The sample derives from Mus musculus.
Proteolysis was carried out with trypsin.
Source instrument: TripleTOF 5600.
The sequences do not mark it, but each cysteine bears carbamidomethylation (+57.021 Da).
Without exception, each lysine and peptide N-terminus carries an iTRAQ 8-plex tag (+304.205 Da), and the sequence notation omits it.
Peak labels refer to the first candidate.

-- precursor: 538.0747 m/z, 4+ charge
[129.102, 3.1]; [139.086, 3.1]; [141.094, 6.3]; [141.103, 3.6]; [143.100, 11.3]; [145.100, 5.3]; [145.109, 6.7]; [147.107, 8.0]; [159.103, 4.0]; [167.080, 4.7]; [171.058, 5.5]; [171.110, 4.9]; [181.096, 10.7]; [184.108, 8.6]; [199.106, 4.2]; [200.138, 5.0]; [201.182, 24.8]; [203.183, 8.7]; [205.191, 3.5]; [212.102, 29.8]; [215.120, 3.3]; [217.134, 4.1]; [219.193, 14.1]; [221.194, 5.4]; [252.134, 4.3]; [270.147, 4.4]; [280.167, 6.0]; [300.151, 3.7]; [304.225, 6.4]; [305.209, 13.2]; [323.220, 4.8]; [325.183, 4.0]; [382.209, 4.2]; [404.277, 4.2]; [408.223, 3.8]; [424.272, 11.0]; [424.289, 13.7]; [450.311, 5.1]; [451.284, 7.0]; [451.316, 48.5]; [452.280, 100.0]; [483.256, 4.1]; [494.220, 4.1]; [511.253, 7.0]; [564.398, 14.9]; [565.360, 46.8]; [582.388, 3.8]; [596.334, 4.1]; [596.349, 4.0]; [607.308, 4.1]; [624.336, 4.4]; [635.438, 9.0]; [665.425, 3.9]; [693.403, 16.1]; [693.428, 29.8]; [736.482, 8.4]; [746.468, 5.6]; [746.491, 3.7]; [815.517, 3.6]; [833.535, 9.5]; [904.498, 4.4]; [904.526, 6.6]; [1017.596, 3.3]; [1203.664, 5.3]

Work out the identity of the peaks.
451.316  y(1)
564.398  y(2)
635.438  y(3)
736.482  y(4)
833.535  y(5)
452.280  b(1)
565.360  b(2)
693.428  b(3)
904.526  b(5)
1017.596  b(6)
1203.664  b(8)
815.517  y(5)-H2O
424.289  a(1)
665.425  a(3)
171.110  int(IG)
181.096  int(PT-H2O)
184.108  int(PN-CO)
199.106  int(PT)
212.102  int(PN)
300.151  int(IGE)
325.183  int(PNI)
382.209  int(PNIG)
624.336  int(PNIGEL)
305.209  cleaved tag

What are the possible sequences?
FIQPNIGELPTALK
Match confidence: near certain, 99%
Could also be: none